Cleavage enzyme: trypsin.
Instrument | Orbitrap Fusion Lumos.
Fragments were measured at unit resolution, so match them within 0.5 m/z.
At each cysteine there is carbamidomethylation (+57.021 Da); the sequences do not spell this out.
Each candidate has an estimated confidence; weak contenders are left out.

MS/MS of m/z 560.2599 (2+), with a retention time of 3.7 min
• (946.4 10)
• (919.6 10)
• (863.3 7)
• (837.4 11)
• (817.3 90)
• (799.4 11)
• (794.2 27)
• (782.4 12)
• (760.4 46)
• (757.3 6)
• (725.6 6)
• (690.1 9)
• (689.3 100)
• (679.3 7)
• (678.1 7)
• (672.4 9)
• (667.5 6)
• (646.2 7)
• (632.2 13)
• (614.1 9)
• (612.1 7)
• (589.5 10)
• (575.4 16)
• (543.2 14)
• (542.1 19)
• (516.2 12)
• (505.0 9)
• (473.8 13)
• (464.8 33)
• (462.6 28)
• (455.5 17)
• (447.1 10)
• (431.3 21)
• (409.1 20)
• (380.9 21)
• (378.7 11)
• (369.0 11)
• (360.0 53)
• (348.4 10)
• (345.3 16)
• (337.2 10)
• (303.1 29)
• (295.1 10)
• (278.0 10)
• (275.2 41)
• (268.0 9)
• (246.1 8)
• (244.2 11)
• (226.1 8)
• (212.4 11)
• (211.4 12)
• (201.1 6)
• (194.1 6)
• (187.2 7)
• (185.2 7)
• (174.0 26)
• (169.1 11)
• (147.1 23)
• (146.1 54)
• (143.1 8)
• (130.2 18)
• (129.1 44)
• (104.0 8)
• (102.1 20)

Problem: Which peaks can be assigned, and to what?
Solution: 575.4 = y(5), 632.2 = y(6) +G, 689.3 = y(7) +G, 345.3 = y(7)^2, 760.4 = y(8) +A, 380.9 = y(8)^2, 817.3 = y(9) +G, 409.1 = y(9)^2, 946.4 = y(10) +E, 473.8 = y(10)^2, 174.0 = b(1) +[+42.0106]-M, 303.1 = b(2) +E, 360.0 = b(3) +G, 431.3 = b(4) +A, 129.1 = y(1)-H2O, 464.8 = y(10)-H2O^2, 146.1 = a(1), 275.2 = y(2) or a(2), 104.0 = immonium M

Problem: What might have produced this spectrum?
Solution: {"[+42.0106]-MEGAGGANDKK": "confident, 99%"}

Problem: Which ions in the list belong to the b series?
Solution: b1, b2, b3 and b4.

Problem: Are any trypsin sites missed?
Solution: n = 1; after K10.